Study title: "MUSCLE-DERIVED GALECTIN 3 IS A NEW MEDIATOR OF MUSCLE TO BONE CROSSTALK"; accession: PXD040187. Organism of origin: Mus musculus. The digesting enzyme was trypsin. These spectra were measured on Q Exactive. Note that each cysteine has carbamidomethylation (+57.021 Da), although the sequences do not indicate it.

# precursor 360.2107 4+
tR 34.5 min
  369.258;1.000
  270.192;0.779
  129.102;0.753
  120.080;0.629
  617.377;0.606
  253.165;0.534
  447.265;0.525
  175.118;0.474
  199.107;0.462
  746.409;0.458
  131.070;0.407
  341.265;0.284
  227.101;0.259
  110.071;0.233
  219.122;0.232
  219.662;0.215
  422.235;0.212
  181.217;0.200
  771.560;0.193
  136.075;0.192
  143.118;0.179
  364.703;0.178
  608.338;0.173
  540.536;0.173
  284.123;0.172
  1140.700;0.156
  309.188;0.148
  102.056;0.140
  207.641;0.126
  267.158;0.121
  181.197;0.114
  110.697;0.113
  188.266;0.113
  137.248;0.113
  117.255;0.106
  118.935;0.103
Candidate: LRVPEPEGLGSKR (99%)
Modifications: none
Molecular formula: C62H108N20O19
Precursor mass error: +2.6 ppm
Share of listed intensity explained: 52%
Backbone bonds with an ion: 7 of 12
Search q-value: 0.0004
Species: Mus musculus
Precursor neutral mass: 1436.814 Da
Residues the ladder does not order: L1-R2, P4-E5, G8-L9, G10-K12
Ions assigned:
ion	m/z
b3	369.258
b2	270.192
b2-NH3	253.165
y4	447.265
y1	175.118
internal PE-CO	199.107
y7	746.409
a3	341.265
internal PE	227.101
y8^2+	422.235
y7-H2O^2+	364.703
internal PEG	284.123
y6^2+	309.188
imm(E)	102.056